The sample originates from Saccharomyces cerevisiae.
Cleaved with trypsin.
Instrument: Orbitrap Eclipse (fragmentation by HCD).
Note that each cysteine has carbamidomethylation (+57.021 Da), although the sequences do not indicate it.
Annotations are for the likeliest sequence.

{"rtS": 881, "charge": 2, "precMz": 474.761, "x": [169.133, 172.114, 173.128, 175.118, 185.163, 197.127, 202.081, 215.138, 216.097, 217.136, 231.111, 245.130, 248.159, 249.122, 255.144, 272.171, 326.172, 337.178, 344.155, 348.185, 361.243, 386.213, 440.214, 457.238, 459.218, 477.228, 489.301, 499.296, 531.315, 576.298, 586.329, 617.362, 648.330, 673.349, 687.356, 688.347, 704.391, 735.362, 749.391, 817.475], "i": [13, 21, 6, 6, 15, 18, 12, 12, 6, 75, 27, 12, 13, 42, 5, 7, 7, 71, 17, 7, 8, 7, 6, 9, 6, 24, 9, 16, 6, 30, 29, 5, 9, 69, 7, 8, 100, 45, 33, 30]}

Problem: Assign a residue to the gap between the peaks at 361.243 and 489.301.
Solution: Observed 128.058, residue mass 128.059, matched to glutamine (Q).

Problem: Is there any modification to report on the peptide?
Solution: No reportable modification.

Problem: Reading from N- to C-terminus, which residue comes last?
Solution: That is lysine (K).

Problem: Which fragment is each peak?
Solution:
  248.16 y2+
  361.24 y3+
  489.30 y4+
  617.36 y5+
  704.39 y6+
  817.48 y7+
  245.13 b2+
  217.14 a2+
  344.16 internal SQQ
  457.24 internal LSQQ

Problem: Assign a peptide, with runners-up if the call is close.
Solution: MLSQQITK
Probability: 0.99

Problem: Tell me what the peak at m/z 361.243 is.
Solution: You are looking at y3+ at m/z 361.243, which corresponds to the last 3 residues (ITK), charge 1+.

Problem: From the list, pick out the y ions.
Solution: y2, y3, y4, y5, y6 and y7.

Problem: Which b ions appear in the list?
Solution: b2.